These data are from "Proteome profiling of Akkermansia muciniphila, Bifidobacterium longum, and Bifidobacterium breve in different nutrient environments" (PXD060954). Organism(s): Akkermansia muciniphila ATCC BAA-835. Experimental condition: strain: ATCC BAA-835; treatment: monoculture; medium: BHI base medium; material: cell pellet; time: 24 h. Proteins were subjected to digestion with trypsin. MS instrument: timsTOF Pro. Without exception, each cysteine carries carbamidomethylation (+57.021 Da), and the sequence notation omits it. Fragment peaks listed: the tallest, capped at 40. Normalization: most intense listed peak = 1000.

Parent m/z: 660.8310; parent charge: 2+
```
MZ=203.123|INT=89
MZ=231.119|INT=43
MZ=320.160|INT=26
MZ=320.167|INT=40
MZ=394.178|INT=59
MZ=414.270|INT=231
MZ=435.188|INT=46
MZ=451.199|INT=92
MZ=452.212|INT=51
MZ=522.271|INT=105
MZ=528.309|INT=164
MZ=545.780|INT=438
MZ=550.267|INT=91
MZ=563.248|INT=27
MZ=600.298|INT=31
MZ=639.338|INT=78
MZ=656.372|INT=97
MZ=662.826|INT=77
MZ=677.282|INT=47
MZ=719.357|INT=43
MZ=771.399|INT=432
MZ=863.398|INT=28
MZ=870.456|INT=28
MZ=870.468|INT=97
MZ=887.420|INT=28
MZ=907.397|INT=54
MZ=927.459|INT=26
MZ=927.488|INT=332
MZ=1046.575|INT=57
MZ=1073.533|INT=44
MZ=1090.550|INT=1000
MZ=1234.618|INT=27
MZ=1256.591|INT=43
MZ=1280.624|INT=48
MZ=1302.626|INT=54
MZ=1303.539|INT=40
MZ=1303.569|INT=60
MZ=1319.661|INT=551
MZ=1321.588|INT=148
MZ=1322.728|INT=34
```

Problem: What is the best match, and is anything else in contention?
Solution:
  MVYGVDQNPIGK (prob. 0.99)

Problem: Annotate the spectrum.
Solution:
1090.550: y10
545.780: y10(2+)
771.399: y7
927.488: y9
414.270: y4
528.309: y5
522.271: a5
656.372: y6
870.468: y8
451.199: b4
550.267: b5
203.123: a2
394.178: b3
907.397: b8
435.188: internal-YGVD
1073.533: y10-NH3
231.119: b2
320.160: internal-VYG

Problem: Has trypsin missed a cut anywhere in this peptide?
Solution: None were missed.